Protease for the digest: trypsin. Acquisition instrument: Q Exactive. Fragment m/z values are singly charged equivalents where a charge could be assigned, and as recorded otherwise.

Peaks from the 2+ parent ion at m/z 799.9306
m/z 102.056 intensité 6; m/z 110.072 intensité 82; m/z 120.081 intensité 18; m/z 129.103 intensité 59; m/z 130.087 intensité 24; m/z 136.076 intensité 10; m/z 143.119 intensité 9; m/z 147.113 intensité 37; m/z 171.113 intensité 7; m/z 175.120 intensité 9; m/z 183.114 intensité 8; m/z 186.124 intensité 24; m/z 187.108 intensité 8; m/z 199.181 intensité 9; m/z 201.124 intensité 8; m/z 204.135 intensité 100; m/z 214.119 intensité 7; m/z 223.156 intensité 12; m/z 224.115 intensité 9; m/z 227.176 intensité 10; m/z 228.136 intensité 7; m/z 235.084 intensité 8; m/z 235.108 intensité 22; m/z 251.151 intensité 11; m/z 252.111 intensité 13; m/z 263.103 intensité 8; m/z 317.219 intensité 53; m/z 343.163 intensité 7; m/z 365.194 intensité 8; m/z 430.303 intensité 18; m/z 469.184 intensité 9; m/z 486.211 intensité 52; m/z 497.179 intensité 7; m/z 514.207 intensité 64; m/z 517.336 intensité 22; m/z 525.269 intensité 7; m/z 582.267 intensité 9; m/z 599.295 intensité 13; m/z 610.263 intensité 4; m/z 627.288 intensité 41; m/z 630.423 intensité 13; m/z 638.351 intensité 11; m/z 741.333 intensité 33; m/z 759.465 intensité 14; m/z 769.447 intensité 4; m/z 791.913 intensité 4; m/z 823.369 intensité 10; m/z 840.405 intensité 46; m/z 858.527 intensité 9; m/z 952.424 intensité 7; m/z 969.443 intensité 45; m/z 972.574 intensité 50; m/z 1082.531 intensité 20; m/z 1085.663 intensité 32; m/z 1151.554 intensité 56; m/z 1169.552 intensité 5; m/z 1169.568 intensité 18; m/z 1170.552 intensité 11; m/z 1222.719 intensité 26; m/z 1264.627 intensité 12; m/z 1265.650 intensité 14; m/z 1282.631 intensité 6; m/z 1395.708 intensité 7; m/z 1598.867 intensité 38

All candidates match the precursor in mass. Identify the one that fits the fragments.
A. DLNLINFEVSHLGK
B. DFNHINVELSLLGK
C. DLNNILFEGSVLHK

Answer: B

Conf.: very high
Fragment ions:
204.135 y2
110.072 immonium H
514.207 b4
129.103 y1-H2O
1151.554 b10-H2O
317.219 y3
486.211 a4
972.574 y9
840.405 b7
969.443 b8
627.288 b5
1598.867 parent
147.113 y1
741.333 b6
1085.663 y10
1222.719 y11
130.087 y1-NH3
186.124 y2-H2O
517.336 y5
235.108 a2
1082.531 b9
430.303 y4
120.081 immonium F
759.465 y7
599.295 a5
630.423 y6
252.111 int NH
223.156 int HI-CO
1264.627 b11-H2O
251.151 int HI
227.176 int LL
823.369 b7-NH3
224.115 int NH-CO
858.527 y8
143.119 int LG-CO
199.181 int LL-CO
201.124 int LS
263.103 b2
187.108 y2-NH3
365.194 int NHI
183.114 int LS-H2O
171.113 int LG
228.136 int IN
214.119 int NV
952.424 b8-NH3
497.179 b4-NH3
343.163 int NVE
102.056 immonium E
1282.631 b11
1169.552 b10
610.263 b5-NH3